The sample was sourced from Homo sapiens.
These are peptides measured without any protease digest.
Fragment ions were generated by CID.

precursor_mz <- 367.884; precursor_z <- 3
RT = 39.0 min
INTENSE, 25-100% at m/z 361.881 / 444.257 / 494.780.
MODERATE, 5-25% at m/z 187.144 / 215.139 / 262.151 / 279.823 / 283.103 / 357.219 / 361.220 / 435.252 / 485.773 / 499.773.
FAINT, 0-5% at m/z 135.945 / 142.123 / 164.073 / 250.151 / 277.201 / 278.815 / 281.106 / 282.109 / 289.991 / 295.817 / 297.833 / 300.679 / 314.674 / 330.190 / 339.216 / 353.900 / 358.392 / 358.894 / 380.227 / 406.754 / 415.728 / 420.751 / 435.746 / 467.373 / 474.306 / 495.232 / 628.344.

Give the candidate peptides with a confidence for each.
ITQRELVSR
Confidence: 99%
Competing matches: -

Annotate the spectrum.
{"y2 +SR": 262.151, "y3 +V": 361.220, "y4 +L": 474.306, "y6 2+ +RE": 380.227, "y7 2+ +Q": 444.257, "y8 2+ +T": 494.780, "y8 3+": 330.190, "b2 +IT": 215.139, "b4 2+ +QR": 250.151, "b5 +E": 628.344, "b5 2+": 314.674, "b7 2+ +LV": 420.751, "y7-H2O 2+": 435.252, "y7-NH3 2+": 435.746, "y8-H2O 2+": 485.773, "a2": 187.144, "prec-H2O 3+": 361.881}